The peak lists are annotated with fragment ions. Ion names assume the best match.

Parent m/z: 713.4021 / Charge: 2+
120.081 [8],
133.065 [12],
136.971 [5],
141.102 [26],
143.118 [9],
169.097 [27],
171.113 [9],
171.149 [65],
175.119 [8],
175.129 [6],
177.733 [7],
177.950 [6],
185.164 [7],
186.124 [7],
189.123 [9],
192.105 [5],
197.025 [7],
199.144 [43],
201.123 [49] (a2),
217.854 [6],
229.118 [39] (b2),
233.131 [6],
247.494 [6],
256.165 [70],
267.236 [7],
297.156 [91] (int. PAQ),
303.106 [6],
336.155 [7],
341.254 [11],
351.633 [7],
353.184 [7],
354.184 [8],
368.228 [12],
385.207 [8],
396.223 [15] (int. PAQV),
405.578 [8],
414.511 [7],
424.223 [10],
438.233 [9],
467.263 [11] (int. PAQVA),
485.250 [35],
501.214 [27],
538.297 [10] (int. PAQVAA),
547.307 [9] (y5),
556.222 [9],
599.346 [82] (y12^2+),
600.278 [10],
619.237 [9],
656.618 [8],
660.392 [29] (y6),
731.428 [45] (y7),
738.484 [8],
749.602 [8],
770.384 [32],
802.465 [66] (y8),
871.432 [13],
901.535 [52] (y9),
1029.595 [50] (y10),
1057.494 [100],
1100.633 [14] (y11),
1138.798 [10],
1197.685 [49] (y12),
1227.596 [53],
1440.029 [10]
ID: VEPAQVAALLEASK [99%]
Chemical formula: C63H108N16O21; Intensity explained: 44%; Bonds covered: 8 of 13; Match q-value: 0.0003; Residues the ladder does not order: V1-E2, L10-K14
Likely co-fragmented peptide: VVGIGETGLDYFR/2 at m/z 713.37, with y1 175.119, b2 199.144, b3 256.165, y3 485.250, y4 600.278, y6 770.384, y7 871.432, y9 1057.494, y11 1227.596

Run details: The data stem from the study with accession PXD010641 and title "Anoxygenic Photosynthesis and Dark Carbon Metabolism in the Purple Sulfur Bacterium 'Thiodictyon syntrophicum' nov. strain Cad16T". The sample was obtained from Candidatus Thiodictyon syntrophicum str. Cad16. Sample conditions: strain: Cad16T; genome: GCA_002813775.1; material: cells from in situ dialysis bag culture; medium: autotrophic Pfennig's medium II; setting: Lake Cadagno chemocline, in situ. Cleaved with trypsin. Mass spectrometer Q Exactive, fragmentation HCD.